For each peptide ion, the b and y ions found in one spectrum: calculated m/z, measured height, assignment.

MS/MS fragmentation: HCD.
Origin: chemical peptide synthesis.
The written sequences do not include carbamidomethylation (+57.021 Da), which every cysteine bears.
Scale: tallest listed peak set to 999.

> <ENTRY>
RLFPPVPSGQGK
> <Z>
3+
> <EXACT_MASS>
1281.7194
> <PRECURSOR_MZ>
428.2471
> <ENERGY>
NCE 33
"n","m/z","height","assignment"
"1","147.113","66","y1"
"2","204.134","52","y2"
"3","209.134","7","b3++"
"4","257.660","69","b4++"
"5","270.192","53","b2"
"6","287.153","109","y6++"
"7","306.187","8","b5++"
"8","332.193","13","y3"
"9","389.214","75","y4"
"10","404.247","11","b7++"
"11","417.261","999","b3"
"12","476.246","165","y5"
"13","514.314","52","b4"
"14","573.299","384","y6"
"15","611.366","9","b5"
"16","672.367","7","y7"
"17","710.435","61","b6"
"18","769.420","11","y8"

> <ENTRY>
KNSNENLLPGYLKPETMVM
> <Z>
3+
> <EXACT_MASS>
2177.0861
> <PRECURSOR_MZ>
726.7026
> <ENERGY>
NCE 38
"n","m/z","height","assignment"
"1","150.058","999","y1"
"2","249.127","329","y2"
"3","344.156","82","b6++"
"4","573.263","214","b5"
"5","687.306","593","b6"
"6","707.310","257","y6"
"7","800.390","822","b7"
"8","835.405","112","y7"
"9","913.474","507","b8"
"10","1230.611","125","b11"
"11","1265.627","156","y11"
"12","1343.695","90","b12"

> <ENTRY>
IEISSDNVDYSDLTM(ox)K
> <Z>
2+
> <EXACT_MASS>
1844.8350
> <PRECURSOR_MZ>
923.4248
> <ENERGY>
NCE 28
"n","m/z","height","assignment"
"1","147.113","111","y1"
"2","243.134","999","b2"
"3","356.218","151","b3"
"4","710.339","169","y6"
"5","802.361","139","y14++"
"6","873.402","221","y7"
"7","988.429","496","y8"
"8","1087.498","180","y9"
"9","1316.568","170","y11"
"10","1403.599","285","y12"
"11","1490.631","476","y13"

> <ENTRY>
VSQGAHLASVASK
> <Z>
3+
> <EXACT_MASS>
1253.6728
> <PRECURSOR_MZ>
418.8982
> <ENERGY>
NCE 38
"n","m/z","height","assignment"
"1","147.113","766","y1"
"2","187.108","519","b2"
"3","234.145","999","y2"
"4","305.182","567","y3"
"5","404.250","82","y4"
"6","406.735","256","y8++"
"7","491.282","275","y5"
"8","562.320","516","y6"
"9","578.309","95","y12++"
"10","675.404","251","y7"
"11","764.405","79","b8"
"12","812.462","152","y8"
"13","851.437","171","b9"
"14","940.521","102","y10"

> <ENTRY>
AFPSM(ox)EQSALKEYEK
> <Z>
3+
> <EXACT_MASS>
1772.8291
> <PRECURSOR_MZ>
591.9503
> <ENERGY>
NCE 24
"n","m/z","height","assignment"
"1","147.113","37","y1"
"2","219.113","130","b2"
"3","220.113","9","y3++"
"4","276.155","8","y2"
"5","405.224","4","y6++"
"6","439.219","8","y3"
"7","484.258","4","y8++"
"8","548.288","13","y9++"
"9","568.261","72","y4"
"10","612.809","11","y10++"
"11","686.327","25","y11++"
"12","696.356","9","y5"
"13","729.843","86","y12++"
"14","778.369","999","y13++"
"15","809.440","10","y6"
"16","880.477","5","y7"
"17","967.509","9","y8"
"18","1095.568","6","y9"

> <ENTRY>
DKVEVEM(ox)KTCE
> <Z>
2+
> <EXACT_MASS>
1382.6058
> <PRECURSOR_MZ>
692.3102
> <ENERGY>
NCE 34
"n","m/z","height","assignment"
"1","148.060","43","y1"
"2","244.129","999","b2"
"3","308.091","510","y2"
"4","343.198","832","b3"
"5","409.139","148","y3"
"6","456.694","9","y7++"
"7","472.240","323","b4"
"8","537.234","335","y4"
"9","538.768","46","b9++"
"10","570.749","12","y9++"
"11","571.309","185","b5"
"12","618.784","81","b10++"
"13","634.797","149","y10++"
"14","684.269","252","y5"
"15","700.351","76","b6"
"16","813.312","253","y6"
"17","847.387","34","b7"
"18","912.380","231","y7"
"19","975.482","65","b8"
"20","1041.423","304","y8"
"21","1140.491","188","y9"

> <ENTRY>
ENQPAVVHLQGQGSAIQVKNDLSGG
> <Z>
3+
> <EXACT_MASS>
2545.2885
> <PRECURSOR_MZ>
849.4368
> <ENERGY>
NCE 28
"n","m/z","height","assignment"
"1","133.061","214","y2"
"2","220.093","323","y3"
"3","244.093","406","b2"
"4","333.177","31","y4"
"5","372.151","407","b3"
"6","562.247","44","y6"
"7","690.342","588","y7"
"8","723.360","65","b14++"
"9","738.378","35","b7"
"10","758.879","54","b15++"
"11","779.895","27","y16++"
"12","789.410","421","y8"
"13","875.437","33","b8"
"14","879.450","35","b17++"
"15","904.966","151","y18++"
"16","917.469","405","y9"
"17","954.500","137","y19++"
"18","988.521","77","b9"
"19","1004.035","57","y20++"
"20","1030.553","206","y10"
"21","1039.553","61","y21++"
"22","1088.079","999","y22++"
"23","1101.590","125","y11"
"24","1107.567","62","b21++"
"25","1116.580","75","b10"
"26","1188.622","61","y12"
"27","1207.625","46","b23++"
"28","1245.643","109","y13"
"29","1301.660","41","b12"
"30","1430.723","83","y15"
"31","1558.782","36","y16"
"32","1671.866","33","y17"

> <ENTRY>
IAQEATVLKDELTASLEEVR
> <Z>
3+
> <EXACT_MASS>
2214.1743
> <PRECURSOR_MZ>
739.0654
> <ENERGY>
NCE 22
"n","m/z","height","assignment"
"1","185.128","433","b2"
"2","313.187","405","b3"
"3","442.230","306","b4"
"4","513.267","272","b5"
"5","614.314","68","b6"
"6","695.365","408","y12++"
"7","751.907","578","y13++"
"8","801.441","456","y14++"
"9","842.462","106","b16++"
"10","851.965","811","y15++"
"11","887.483","947","y16++"
"12","952.005","999","y17++"
"13","1016.034","780","y18++"
"14","1051.552","450","y19++"

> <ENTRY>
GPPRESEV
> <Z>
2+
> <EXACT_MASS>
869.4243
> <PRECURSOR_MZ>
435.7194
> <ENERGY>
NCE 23
"n","m/z","height","assignment"
"1","118.086","132","y1"
"2","155.081","222","b2"
"3","247.129","9","y2"
"4","252.134","6","b3"
"5","269.143","2","b5++"
"6","312.659","8","b6++"
"7","334.161","5","y3"
"8","358.682","7","y6++"
"9","377.180","123","b7++"
"10","407.209","88","y7++"
"11","408.235","24","b4"
"12","537.278","29","b5"
"13","619.305","32","y5"
"14","624.310","65","b6"
"15","716.357","999","y6"
"16","753.353","340","b7"

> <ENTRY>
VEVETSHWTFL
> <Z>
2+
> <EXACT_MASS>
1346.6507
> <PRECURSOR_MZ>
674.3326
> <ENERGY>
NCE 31
"n","m/z","height","assignment"
"1","132.102","105","y1"
"2","229.118","999","b2"
"3","279.170","264","y2"
"4","328.187","81","b3"
"5","380.218","9","y3"
"6","457.229","21","b4"
"7","484.727","8","b8++"
"8","535.251","13","b9++"
"9","558.277","5","b5"
"10","560.277","5","y9++"
"11","566.297","22","y4"
"12","645.309","7","b6"
"13","703.356","56","y5"
"14","782.368","52","b7"
"15","790.388","38","y6"
"16","891.436","88","y7"
"17","968.447","68","b8"
"18","1020.479","112","y8"
"19","1069.495","153","b9"
"20","1119.547","192","y9"
"21","1216.563","22","b10"
"22","1248.589","41","y10"

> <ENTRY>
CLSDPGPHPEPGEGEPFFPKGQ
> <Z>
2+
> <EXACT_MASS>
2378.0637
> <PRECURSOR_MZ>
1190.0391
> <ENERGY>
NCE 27
"n","m/z","height","assignment"
"1","332.193","14","y3"
"2","429.246","282","y4"
"3","476.181","13","b4"
"4","576.314","44","y5"
"5","820.435","133","y7"
"6","864.367","59","b8"
"7","952.452","999","y18++"
"8","975.920","46","b18++"
"9","1053.482","19","y20++"
"10","1090.462","17","b10"
"11","1117.005","43","b21++"
"12","1289.616","53","y12"
"13","1515.711","16","y14"
"14","1559.643","48","b15"
"15","1950.833","16","b18"

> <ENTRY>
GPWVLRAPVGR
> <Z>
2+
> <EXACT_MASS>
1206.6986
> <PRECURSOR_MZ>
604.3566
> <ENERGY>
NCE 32
"n","m/z","height","assignment"
"1","155.081","417","b2"
"2","175.119","722","y1"
"3","232.140","127","y2"
"4","328.204","26","y6++"
"5","341.161","999","b3"
"6","384.746","50","y7++"
"7","428.262","372","y4"
"8","434.280","95","y8++"
"9","439.256","105","b8++"
"10","440.229","349","b4"
"11","499.299","711","y5"
"12","527.319","41","y9++"
"13","553.313","108","b5"
"14","575.846","103","y10++"
"15","655.400","47","y6"
"16","709.414","286","b6"
"17","768.484","38","y7"
"18","780.452","241","b7"
"19","867.552","42","y8"
"20","976.573","177","b9"
"21","1033.594","438","b10"